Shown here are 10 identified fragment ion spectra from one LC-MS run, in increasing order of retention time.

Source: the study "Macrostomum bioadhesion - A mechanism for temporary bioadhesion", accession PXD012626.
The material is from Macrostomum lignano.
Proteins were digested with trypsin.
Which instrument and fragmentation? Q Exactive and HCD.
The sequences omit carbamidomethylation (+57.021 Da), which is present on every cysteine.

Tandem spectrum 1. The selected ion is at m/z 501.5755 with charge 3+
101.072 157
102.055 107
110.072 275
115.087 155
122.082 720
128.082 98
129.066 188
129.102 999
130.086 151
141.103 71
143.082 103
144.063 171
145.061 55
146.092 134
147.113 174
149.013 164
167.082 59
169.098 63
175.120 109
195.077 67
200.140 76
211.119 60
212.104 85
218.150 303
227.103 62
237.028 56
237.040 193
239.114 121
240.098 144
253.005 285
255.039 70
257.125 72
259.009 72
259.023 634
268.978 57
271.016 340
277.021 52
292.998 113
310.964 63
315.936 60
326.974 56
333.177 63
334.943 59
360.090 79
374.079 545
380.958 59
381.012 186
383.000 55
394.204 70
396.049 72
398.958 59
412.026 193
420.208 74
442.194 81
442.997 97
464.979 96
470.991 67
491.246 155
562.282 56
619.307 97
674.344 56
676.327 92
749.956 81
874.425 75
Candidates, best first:
  AAKPATGDDGGAASDAK 0.99
Assigned peaks: 129.10 = y1-H2O; 218.15 = y2; 147.11 = y1; 491.25 = y5; 115.09 = a2; 130.09 = y1-NH3; 143.08 = b2; 619.31 = y7; 676.33 = y8; 200.14 = y2-H2O; 420.21 = y4; 333.18 = y3; 562.28 = y6

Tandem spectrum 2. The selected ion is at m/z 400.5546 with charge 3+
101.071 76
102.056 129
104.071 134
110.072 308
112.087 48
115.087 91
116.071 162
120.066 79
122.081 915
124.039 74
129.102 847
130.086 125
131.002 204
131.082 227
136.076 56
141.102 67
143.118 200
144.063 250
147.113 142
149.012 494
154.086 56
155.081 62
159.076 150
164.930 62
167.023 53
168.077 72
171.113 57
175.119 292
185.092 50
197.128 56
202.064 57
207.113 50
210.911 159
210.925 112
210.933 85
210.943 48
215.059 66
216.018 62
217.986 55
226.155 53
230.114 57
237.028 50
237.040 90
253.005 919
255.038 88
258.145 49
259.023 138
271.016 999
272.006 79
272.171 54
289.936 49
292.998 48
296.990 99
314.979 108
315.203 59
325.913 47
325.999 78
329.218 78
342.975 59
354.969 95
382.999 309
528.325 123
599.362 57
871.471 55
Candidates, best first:
  SAAVGSQAPAGKR 0.90
Assigned peaks: 175.12 = y1; 131.08 = a2; 159.08 = b2; 528.33 = y5; 101.07 = immonium Q; 599.36 = y6; 230.11 = b3; 871.47 = y9; 112.09 = immonium R-NH3

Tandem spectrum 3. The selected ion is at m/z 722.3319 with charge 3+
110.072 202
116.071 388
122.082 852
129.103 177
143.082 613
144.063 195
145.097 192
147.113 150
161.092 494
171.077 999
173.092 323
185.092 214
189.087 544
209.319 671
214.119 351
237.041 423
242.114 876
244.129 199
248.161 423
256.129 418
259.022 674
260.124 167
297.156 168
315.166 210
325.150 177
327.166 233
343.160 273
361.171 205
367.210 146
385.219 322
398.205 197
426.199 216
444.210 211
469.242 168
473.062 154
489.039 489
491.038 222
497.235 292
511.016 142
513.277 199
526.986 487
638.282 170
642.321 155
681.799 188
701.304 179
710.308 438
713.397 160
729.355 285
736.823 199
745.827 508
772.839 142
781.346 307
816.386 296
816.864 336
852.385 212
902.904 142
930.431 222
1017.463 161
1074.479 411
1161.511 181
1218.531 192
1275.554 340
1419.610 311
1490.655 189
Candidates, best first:
  STATTAAAAGSGGSGSNSSEQHTK 0.99
Assigned peaks: 171.08 = b2-H2O; 242.11 = b3-H2O; 143.08 = internal AA; 189.09 = b2; 745.83 = y16²⁺; 161.09 = a2; 710.31 = y15²⁺; 248.16 = y2; 1074.48 = y10; 116.07 = y2-NH3²⁺; 214.12 = internal AAA; 1275.55 = y13; 816.86 = y18²⁺; 173.09 = internal TA; 385.22 = y3; 1419.61 = y15; 781.35 = y17²⁺; 816.39 = y7; 729.36 = y6; 343.16 = b4-H2O; 930.43 = y8; 852.39 = y19²⁺; 444.21 = b5-H2O; 315.17 = internal TAAA; 361.17 = b4; 110.07 = immonium H; 244.13 = internal TAA; 513.28 = y4; 736.82 = y16-H2O²⁺; 1218.53 = y12; 145.10 = internal TA-CO; 1490.66 = y16; 681.80 = y14²⁺; 1161.51 = y11; 701.30 = y15-H2O²⁺; 129.10 = y1-H2O; 638.28 = y13²⁺; 260.12 = b3; 1017.46 = y9; 642.32 = y5; 147.11 = y1; 367.21 = y3-H2O; 902.90 = y20²⁺; 772.84 = y17-NH3²⁺

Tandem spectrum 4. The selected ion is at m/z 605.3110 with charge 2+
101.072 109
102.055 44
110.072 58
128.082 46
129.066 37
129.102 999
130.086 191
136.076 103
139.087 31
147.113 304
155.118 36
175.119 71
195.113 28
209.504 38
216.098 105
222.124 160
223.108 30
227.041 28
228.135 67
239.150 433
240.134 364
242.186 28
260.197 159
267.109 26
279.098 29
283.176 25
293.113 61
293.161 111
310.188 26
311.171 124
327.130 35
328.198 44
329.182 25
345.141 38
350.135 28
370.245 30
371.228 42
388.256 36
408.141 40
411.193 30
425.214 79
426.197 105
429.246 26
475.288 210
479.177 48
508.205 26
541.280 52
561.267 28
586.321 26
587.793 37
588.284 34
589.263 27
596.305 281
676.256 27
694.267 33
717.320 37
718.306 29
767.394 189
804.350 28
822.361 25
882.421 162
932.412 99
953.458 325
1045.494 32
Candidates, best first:
  QKADYESQIK 0.99
Assigned peaks: 129.10 = y1-H2O; 239.15 = b2-H2O; 240.13 = b2-NH3; 953.46 = y8; 147.11 = y1; 596.31 = precursor-H2O²⁺; 475.29 = y4; 130.09 = y1-NH3; 767.39 = y6; 882.42 = y7; 260.20 = y2; 311.17 = b3-NH3; 101.07 = a1; 216.10 = internal SQ; 426.20 = b4-NH3; 136.08 = immonium Y; 932.41 = b8-H2O; 425.21 = b4-H2O; 293.11 = internal YE; 541.28 = y9²⁺; 479.18 = internal ADYE; 102.06 = immonium E; 328.20 = b3; 371.23 = y3-NH3; 408.14 = internal DYE; 345.14 = internal ESQ; 717.32 = b6-H2O; 388.26 = y3; 327.13 = internal ESQ-H2O; 1045.49 = b9-H2O; 370.25 = y3-H2O; 279.10 = internal DY; 718.31 = b6-NH3; 350.14 = internal ADY; 242.19 = y2-H2O; 804.35 = b7-H2O; 589.26 = b5-NH3; 508.21 = internal YESQ; 586.32 = y5-H2O; 310.19 = b3-H2O; 329.18 = internal SQI; 822.36 = b7

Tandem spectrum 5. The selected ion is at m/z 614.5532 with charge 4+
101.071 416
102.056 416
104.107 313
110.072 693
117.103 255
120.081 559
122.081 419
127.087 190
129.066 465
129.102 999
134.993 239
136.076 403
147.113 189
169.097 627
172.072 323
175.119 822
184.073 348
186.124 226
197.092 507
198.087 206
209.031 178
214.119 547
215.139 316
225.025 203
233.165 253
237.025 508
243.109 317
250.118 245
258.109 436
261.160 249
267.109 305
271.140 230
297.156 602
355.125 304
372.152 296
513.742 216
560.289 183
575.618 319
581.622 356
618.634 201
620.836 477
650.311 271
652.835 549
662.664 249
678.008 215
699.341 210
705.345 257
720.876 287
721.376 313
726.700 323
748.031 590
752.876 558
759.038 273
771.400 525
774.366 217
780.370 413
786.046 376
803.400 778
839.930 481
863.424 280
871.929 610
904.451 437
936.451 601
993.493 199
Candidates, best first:
  VNGAEIEHTAEPKEETEIM(+15.99)RR 0.99
Assigned peaks: 175.12 = y1; 803.40 = y13²⁺; 110.07 = immonium H; 871.93 = y14²⁺; 936.45 = y15²⁺; 748.03 = y19³⁺; 752.88 = y12²⁺; 652.84 = y10²⁺; 214.12 = b2; 771.40 = y13-CH4SO²⁺; 197.09 = b2-NH3; 839.93 = y14-CH4SO²⁺; 620.84 = y10-CH4SO²⁺; 904.45 = y15-CH4SO²⁺; 258.11 = internal GAE; 102.06 = immonium E; 786.05 = y20³⁺; 581.62 = y14³⁺; 243.11 = internal NGA; 721.38 = y12-CH4SO²⁺ 13C; 372.15 = internal NGAE; 720.88 = y12-CH4SO²⁺; 863.42 = y14-NH3²⁺; 705.35 = y17³⁺; 271.14 = b3; 186.12 = a2

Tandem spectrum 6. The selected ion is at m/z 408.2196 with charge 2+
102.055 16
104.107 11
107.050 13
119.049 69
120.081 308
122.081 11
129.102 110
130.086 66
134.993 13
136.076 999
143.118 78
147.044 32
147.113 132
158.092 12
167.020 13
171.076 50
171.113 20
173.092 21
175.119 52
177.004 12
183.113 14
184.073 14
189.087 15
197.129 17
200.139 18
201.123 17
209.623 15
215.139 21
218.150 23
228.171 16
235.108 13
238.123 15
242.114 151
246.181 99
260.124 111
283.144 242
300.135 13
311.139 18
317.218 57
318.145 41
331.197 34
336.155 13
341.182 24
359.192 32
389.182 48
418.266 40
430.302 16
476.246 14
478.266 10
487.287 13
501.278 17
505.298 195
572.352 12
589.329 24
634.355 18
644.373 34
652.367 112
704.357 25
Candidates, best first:
  YFSTAVK 0.99
Assigned peaks: 136.08 = immonium Y; 120.08 = immonium F; 283.14 = a2; 505.30 = y5; 242.11 = internal STA-H2O; 147.11 = y1; 652.37 = y6; 260.12 = internal STA; 129.10 = y1-H2O; 246.18 = y2; 143.12 = internal AV-CO; 130.09 = y1-NH3; 317.22 = y3; 171.08 = internal ST-H2O; 318.15 = internal FST-H2O; 418.27 = y4; 359.19 = internal STAV; 173.09 = internal TA; 171.11 = internal AV; 311.14 = b2; 634.36 = y6-H2O; 201.12 = y4-NH3²⁺; 228.17 = y2-H2O; 189.09 = internal ST; 235.11 = internal FS; 487.29 = y5-H2O; 336.16 = internal FST

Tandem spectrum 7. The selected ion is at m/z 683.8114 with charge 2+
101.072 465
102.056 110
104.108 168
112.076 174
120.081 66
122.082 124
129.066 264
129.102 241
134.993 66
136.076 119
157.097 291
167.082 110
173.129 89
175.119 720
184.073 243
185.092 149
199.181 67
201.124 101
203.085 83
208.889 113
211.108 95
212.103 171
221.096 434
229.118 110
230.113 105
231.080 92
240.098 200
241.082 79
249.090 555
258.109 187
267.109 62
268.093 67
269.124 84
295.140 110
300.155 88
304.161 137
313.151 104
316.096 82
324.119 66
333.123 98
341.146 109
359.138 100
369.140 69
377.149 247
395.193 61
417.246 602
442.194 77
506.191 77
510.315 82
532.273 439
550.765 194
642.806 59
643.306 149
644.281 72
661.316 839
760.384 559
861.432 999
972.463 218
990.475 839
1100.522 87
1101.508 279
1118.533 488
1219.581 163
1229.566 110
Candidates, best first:
  M(+15.99)TQETVEDLER 0.99
Assigned peaks: 861.43 = y7; 990.48 = y8; 661.32 = y5; 175.12 = y1; 417.25 = y3; 760.38 = y6; 249.09 = b2; 1118.53 = y9; 101.07 = immonium Q; 532.27 = y4; 221.10 = a2; 1101.51 = y9-NH3; 377.15 = b3; 972.46 = y8-H2O; 240.10 = internal QE-H2O; 550.77 = y9-H2O²⁺; 258.11 = internal QE; 212.10 = internal TQ-H2O; 1219.58 = y10; 643.31 = y5-H2O; 185.09 = b2-CH4SO; 304.16 = y2; 229.12 = internal VE; 102.06 = immonium E; 230.11 = internal TQ; 313.15 = b3-CH4SO; 201.12 = internal TV; 359.14 = b3-H2O; 211.11 = internal VE-H2O; 231.08 = b2-H2O; 173.13 = internal TV-CO; 1100.52 = y9-H2O; 442.19 = b4-CH4SO; 506.19 = b4

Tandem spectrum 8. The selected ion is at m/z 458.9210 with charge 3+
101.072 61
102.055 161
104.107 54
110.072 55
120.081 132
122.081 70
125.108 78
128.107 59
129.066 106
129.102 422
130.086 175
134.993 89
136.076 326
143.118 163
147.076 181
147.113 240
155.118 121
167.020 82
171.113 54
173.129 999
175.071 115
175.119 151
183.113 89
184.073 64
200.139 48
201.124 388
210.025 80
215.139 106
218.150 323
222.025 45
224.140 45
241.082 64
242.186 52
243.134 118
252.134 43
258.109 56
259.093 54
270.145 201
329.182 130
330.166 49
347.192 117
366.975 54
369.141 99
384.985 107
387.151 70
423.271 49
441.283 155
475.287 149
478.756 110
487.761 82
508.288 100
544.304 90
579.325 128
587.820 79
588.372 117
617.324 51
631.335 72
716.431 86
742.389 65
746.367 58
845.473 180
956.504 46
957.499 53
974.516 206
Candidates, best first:
  LSSLEEQLKEAK 0.99
Assigned peaks: 173.13 = a2; 129.10 = y1-H2O; 201.12 = b2; 218.15 = y2; 147.11 = y1; 974.52 = y8; 270.15 = b3-H2O; 147.08 = internal SS-CO; 845.47 = y7; 130.09 = y1-NH3; 102.06 = immonium E; 475.29 = y4; 329.18 = y3-H2O; 243.13 = internal LE; 347.19 = y3; 588.37 = y5; 175.07 = internal SS; 478.76 = y8-H2O²⁺; 215.14 = internal LE-CO; 369.14 = internal EEQ-H2O; 544.30 = y9²⁺; 183.11 = b2-H2O; 716.43 = y6; 487.76 = y8²⁺; 587.82 = y10²⁺; 631.34 = y11²⁺; 387.15 = internal EEQ; 241.08 = internal EE-H2O; 101.07 = immonium Q; 258.11 = internal EQ; 259.09 = internal EE; 242.19 = internal LK; 330.17 = y3-NH3; 200.14 = y2-H2O; 956.50 = y8-H2O

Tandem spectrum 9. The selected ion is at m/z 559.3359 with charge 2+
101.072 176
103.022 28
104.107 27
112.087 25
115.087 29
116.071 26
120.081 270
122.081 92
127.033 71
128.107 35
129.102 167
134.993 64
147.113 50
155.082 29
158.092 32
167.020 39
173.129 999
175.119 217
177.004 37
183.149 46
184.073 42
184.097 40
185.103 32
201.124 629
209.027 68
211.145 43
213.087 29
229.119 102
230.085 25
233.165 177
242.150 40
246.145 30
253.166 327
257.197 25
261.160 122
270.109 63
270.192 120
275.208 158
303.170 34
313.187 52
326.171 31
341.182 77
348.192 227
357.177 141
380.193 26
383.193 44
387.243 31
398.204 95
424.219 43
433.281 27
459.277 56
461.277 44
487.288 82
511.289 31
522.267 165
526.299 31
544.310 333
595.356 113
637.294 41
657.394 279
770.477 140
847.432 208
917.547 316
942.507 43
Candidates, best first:
  TVFLIGPDKK 0.99
Assigned peaks: 173.13 = a2; 201.12 = b2; 544.31 = y5; 917.55 = y8; 657.39 = y6; 120.08 = immonium F; 348.19 = b3; 233.17 = internal FL-CO; 129.10 = y1-H2O; 275.21 = y2; 770.48 = y7; 261.16 = internal FL; 398.20 = internal GPDK; 487.29 = y4; 341.18 = internal PDK; 270.11 = internal GPD; 459.28 = y8²⁺; 147.11 = y1; 461.28 = b4; 383.19 = internal IGPD; 526.30 = y5-H2O; 213.09 = internal PD; 155.08 = internal GP; 433.28 = a4; 257.20 = y2-H2O

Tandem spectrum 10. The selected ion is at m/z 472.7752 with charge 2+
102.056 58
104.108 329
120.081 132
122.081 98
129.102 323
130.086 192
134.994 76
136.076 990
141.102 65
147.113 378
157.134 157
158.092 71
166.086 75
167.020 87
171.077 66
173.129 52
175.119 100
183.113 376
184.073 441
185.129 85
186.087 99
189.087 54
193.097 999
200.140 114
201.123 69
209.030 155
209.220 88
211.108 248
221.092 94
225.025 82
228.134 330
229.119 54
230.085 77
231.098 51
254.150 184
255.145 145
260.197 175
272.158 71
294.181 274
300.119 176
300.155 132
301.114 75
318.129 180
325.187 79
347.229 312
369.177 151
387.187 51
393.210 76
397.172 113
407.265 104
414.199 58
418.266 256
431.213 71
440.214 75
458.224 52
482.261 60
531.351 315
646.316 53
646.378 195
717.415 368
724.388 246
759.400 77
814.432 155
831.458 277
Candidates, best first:
  LNADLASLK 0.99
Assigned peaks: 147.11 = y1; 717.42 = y7; 228.13 = b2; 129.10 = y1-H2O; 531.35 = y5; 347.23 = y3; 831.46 = y8; 418.27 = y4; 211.11 = b2-NH3; 646.38 = y6; 130.09 = y1-NH3; 254.15 = internal LAS-H2O; 260.20 = y2; 814.43 = y8-NH3; 300.16 = internal ADL; 200.14 = a2; 397.17 = b4-NH3; 301.11 = internal NAD; 272.16 = internal LAS; 201.12 = y4-NH3²⁺; 414.20 = b4; 387.19 = internal DLAS